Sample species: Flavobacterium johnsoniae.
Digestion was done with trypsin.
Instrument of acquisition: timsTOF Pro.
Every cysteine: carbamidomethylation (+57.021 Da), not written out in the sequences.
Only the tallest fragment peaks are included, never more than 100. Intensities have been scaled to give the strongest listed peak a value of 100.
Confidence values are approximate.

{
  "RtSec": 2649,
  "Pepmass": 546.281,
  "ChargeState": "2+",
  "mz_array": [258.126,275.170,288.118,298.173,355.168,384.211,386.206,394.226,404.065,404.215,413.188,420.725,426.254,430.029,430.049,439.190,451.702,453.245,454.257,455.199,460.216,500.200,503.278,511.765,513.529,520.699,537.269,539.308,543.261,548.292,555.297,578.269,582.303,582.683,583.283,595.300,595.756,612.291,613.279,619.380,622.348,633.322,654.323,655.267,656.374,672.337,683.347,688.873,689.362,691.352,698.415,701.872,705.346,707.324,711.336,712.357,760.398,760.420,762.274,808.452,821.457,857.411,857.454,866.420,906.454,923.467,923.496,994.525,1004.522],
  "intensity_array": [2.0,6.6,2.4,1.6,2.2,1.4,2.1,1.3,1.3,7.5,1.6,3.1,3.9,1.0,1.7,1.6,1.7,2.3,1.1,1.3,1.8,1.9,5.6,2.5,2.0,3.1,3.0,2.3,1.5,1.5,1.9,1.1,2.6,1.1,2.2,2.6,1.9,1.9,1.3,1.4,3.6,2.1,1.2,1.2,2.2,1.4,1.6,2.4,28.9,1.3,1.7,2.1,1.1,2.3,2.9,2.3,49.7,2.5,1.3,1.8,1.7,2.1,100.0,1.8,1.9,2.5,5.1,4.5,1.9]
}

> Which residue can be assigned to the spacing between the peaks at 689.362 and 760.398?
Here the gap is 71.036, a match for alanine (A) with its residue mass of 71.037.

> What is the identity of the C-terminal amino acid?
K, that is, lysine.

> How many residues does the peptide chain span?
Peptide length = 10 residues.

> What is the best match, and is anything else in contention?
AYPAWVEGAK (prob. 99%)

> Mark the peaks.
258.126 -> internal AW; 275.170 -> y3; 386.206 -> y4-H2O; 404.215 -> y4; 503.278 -> y5; 537.269 -> prec-H2O 2+; 672.337 -> y6-NH3; 689.362 -> y6; 760.398 -> y7; 857.454 -> y8

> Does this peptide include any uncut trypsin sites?
The peptide contains none.